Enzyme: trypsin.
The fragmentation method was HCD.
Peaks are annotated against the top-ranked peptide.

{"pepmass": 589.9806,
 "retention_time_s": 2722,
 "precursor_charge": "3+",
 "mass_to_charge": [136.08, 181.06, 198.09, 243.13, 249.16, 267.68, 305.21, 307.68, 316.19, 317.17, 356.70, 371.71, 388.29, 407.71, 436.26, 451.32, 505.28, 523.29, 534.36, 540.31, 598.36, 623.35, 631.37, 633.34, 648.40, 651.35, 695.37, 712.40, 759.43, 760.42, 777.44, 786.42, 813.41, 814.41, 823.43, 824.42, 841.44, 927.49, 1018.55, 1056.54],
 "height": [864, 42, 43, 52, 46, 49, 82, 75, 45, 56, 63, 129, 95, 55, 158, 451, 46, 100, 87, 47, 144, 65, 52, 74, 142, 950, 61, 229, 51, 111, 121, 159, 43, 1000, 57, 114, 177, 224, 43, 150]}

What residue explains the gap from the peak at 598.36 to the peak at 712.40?
Observed difference: 114.04. Matching residue: asparagine (N). Residue mass: 114.04.

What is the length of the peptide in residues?
Length: 9 residues.

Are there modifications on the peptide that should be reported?
Yes (a TMTpro tag on the N-terminus, oxidation on M8 and a TMTpro tag on K9).

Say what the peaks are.
| m/z | ion |
|---|---|
| 451.32 | y1+ +K[TMTpro] |
| 598.36 | y2+ +M[Oxidation] |
| 712.40 | y3+ +N |
| 356.70 | y3++ |
| 841.44 | y4+ +E |
| 436.26 | b1+ +[TMTpro]-M |
| 523.29 | b2+ +S |
| 651.35 | b3+ +Q |
| 814.41 | b4+ +Y |
| 927.49 | b5+ +L |
| 1056.54 | b6+ +E |
| 534.36 | y2-CH4SO+ |
| 648.40 | y3-CH4SO+ |
| 695.37 | y3-NH3+ |
| 777.44 | y4-CH4SO+ |
| 823.43 | y4-H2O+ |
| 824.42 | y4-NH3+ |
| 505.28 | b2-H2O+ |
| 633.34 | b3-H2O+ |
| 623.35 | a3+ |
| 786.42 | a4+ |
| 243.13 | int. LE |
| 136.08 | immonium Y |
| 305.21 | intact tag |

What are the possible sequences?
[TMTpro]-MSQYLENM[Oxidation]K[TMTpro], very strong

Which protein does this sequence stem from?
NADH-cytochrome b5 reductase 3 (Cyb5r3, Q9DCN2), residues 127 to 135.

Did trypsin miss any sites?
None present.

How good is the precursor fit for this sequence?
m/z calculated: 589.9804. Resulting error: +0.4 ppm.

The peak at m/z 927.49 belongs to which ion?
The identity of the m/z 927.49 peak is b5+: the first 5 residues (MSQYL), charge 1+.